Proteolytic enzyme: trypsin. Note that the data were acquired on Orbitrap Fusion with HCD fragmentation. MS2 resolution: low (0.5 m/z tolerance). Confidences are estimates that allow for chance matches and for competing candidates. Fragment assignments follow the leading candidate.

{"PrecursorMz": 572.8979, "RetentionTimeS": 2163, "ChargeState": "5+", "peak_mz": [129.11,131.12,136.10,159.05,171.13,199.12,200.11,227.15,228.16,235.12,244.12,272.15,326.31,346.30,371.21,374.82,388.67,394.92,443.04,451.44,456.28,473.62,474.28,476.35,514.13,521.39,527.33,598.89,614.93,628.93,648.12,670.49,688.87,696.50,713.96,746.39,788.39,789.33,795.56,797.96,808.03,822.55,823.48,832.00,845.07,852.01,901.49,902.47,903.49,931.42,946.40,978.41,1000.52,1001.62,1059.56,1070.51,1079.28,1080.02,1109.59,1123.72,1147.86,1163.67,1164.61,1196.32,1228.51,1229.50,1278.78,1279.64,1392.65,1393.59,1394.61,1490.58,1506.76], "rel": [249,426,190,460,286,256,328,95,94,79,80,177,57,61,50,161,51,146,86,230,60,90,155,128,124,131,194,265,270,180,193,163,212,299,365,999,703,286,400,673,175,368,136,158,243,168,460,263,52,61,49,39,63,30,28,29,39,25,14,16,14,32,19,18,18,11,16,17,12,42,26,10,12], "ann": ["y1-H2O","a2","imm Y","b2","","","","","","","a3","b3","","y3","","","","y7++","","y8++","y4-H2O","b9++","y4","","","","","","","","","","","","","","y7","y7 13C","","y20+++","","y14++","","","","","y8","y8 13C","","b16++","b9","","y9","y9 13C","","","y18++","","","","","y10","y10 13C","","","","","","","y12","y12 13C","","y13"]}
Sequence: SALPTPHEIR(cit)NHLDDYVIGQEQAKK [85%] or SALPTPHEIRN(deam)HLDDYVIGQEQAKK [15%]
Modified residues: citrullination on R10
Chemical formula: C125H198N36O41
Backbone bonds with an ion: 14 of 24
Order not shown by the fragments: S1-A2, P4-T5, P6-H7, E8-I9, R10-N11, G19-E21, A23-K25